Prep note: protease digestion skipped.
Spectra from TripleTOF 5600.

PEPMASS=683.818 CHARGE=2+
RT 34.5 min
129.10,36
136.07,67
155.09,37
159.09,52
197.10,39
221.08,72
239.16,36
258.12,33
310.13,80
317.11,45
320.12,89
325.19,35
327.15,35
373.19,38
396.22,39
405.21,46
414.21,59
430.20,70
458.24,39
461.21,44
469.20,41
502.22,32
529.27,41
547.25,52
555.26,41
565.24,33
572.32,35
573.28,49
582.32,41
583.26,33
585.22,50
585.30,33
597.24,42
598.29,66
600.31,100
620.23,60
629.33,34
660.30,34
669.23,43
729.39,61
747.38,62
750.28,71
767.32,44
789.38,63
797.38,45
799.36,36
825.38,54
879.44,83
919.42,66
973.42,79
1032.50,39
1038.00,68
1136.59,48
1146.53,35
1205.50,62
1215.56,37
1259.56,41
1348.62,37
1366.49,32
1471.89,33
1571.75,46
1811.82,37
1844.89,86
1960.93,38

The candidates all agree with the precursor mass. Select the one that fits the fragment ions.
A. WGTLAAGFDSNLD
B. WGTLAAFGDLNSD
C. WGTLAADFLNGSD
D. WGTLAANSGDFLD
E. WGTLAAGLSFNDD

B. Matching the b and y ions to the spectrum gives 5 for A, 8 for B, 5 for C, 4 for D and 4 for E.

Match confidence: 99%
Matched peaks:
159.09	imm(W)
221.08	y2
317.11	y3-H2O
320.12	int. FGD
327.15	b3-H2O
458.24	b4
529.27	b5
600.31	b6
747.38	b7
750.28	y7-NH3
767.32	y7
919.42	b9
1032.50	b10
1146.53	b11
1215.56	b12-H2O